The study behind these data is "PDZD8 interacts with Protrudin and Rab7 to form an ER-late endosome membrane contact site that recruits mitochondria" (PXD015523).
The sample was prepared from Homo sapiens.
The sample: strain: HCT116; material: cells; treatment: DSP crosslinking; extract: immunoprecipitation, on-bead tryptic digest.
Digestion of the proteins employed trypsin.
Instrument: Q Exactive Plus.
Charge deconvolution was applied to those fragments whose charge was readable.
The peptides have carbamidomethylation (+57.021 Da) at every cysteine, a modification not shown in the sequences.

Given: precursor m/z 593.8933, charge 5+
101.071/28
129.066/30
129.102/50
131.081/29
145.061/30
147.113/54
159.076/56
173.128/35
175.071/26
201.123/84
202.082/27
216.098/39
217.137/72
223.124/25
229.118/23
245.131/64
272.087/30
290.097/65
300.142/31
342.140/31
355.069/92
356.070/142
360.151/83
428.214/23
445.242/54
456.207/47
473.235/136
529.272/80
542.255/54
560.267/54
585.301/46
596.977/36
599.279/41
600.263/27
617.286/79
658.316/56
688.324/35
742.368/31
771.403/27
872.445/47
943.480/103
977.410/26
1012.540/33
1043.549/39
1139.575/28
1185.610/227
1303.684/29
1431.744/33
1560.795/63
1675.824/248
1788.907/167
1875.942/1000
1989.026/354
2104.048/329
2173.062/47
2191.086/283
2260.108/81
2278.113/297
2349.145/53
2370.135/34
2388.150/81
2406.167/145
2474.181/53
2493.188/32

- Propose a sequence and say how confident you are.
  TGSNISGASSDISLDEQYKHQLEETKK
Probability: 99%

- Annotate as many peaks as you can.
  * 101.07 = immonium Q
* 129.07 = internal GA
* 129.10 = y1-H2O
* 131.08 = a2
* 145.06 = internal GS
* 147.11 = y1
* 159.08 = b2
* 173.13 = internal IS-CO
* 175.07 = internal SS
* 201.12 = internal IS
* 202.08 = internal SN
* 216.10 = internal SGA
* 229.12 = internal DI
* 272.09 = internal SSD-H2O
* 290.10 = internal SSD
* 342.14 = b4-H2O
* 360.15 = b4
* 445.24 = a5
* 456.21 = b5-NH3
* 473.24 = b5
* 542.26 = b6-H2O
* 560.27 = b6
* 596.98 = y14+++
* 599.28 = b7-H2O
* 600.26 = b7-NH3
* 617.29 = b7
* 688.32 = b8
* 977.41 = b11
* 1012.54 = y8
* 1303.68 = y10
* 1431.74 = y11
* 1560.80 = y12
* 1675.82 = y13
* 1788.91 = y14
* 1875.94 = y15
* 1989.03 = y16
* 2104.05 = y17
* 2173.06 = y18-H2O
* 2191.09 = y18
* 2260.11 = y19-H2O
* 2278.11 = y19
* 2349.15 = y20
* 2388.15 = y21-H2O
* 2406.17 = y21
* 2493.19 = y22

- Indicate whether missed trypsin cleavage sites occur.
  2 in total, after K19 and K26.

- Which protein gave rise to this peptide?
  Oxysterol-binding protein 1 (OSBP, P22059), residues 377 to 403.

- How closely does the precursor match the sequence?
  The theoretical m/z is 593.8935, which gives an error of -0.4 ppm.